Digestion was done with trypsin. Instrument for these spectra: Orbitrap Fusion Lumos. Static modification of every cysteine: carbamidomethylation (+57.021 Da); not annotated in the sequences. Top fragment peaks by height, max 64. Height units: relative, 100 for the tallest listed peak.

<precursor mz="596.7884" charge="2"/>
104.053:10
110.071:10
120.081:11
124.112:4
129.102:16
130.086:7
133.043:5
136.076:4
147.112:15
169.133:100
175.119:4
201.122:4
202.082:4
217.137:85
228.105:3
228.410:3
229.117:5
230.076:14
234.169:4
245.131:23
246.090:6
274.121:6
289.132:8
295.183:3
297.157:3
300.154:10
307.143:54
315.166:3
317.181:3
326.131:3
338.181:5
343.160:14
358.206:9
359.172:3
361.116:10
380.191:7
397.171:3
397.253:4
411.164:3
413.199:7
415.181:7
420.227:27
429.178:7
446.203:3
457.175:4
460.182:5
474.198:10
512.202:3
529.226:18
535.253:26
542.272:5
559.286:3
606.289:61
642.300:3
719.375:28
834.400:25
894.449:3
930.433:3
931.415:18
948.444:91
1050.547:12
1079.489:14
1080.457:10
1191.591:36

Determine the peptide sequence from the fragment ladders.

Precursor neutral mass is 1191.562 Da (m/z 596.7884, charge state 2+).

y ladder (C-terminus first), start = water + proton (19.018):
y1 147.112: +128.094 = K
y2 307.143: +160.031 = C(+57.02)
y3 420.227: +113.084 = L/I
y4 535.253: +115.026 = D
y5 606.289: +71.036 = A
y6 719.375: +113.086 = L/I
y7 834.400: +115.025 = D
y8 948.444: +114.044 = N
y9 1079.489: +131.045 = M
MH+ - last y ion: 113.08 = L/I

b fragments, read from the N-terminus, starting with one proton (1.007):
b2 245.131: +244.124 = perhaps F + P, or L/I + M (order unknown)
b3 359.172: +114.041 = N
b4 474.198: +115.026 = D

Result: LMNDIADICK, 1191.563 Da (calculated). The ladders do not distinguish L from I.

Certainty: 99%
Fragment assignments:
Imm-M	104.053
y1-H2O	129.102
y1-NH3	130.086
Imm-C(cam)	133.043
y1	147.112
DI-CO internal	201.122
ND-CO internal	202.082
a2	217.137
DI internal	229.117
ND internal	230.076
b2	245.131
MN internal	246.090
IC internal	274.121
y2-H2O	289.132
DIA internal	300.154
y2	307.143
NDI internal	343.160
b3	359.172
MND internal	361.116
DIAD internal	415.181
y3	420.227
a4	446.203
b4-NH3	457.175
ADIC internal	460.182
b4	474.198
y4	535.253
y5	606.289
y6	719.375
y7	834.400
y8-H2O	930.433
y8-NH3	931.415
y8	948.444
y9	1079.489